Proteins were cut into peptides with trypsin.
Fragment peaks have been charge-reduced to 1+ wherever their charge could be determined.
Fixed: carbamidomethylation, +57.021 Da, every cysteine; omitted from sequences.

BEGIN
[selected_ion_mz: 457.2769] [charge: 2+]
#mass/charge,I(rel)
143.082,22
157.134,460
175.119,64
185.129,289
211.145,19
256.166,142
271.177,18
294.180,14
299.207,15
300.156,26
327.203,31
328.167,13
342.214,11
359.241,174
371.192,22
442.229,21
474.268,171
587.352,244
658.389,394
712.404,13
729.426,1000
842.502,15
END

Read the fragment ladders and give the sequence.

Precursor at m/z 457.2769 and 2+, hence neutral mass 912.539 Da.

y series read C-terminus first; origin at water plus a proton (19.018):
y1 175.119: +156.101 = R
y3 359.241: +184.122 = possibly A + L/I
y4 474.268: +115.027 = D
y5 587.352: +113.084 = L/I
y6 658.389: +71.037 = A
y7 729.426: +71.037 = A
y8 842.502: +113.076 = L/I
Remaining mass between the last y ion and MH+: 71.04 = A

The b series goes from the N-terminus, and its starting value is a proton (1.007):
b2 185.129: +184.122 = possibly A + L/I
b3 256.166: +71.037 = A
b4 327.203: +71.037 = A

Together the steps give ALAALD<gap 184.122>R, with each open stretch written as its mass. I and L are not distinguished.

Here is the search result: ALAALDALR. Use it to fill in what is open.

AL weighs 184.121, for the gap of 184.122.
Its calculated mass is 912.539 Da, and the precursor gives 912.539.

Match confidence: 0.99
Fragment assignments: y7 = 729.426; a2 = 157.134; y6 = 658.389; b2 = 185.129; y5 = 587.352; y3 = 359.241; y4 = 474.268; b3 = 256.166; y1 = 175.119; b4 = 327.203; internal ALD = 300.156; internal AA = 143.082; internal AALD = 371.192; y2-NH3 = 271.177; y8 = 842.502; a4 = 299.207; y5^2+ = 294.180; y7-NH3 = 712.404; y3-NH3 = 342.214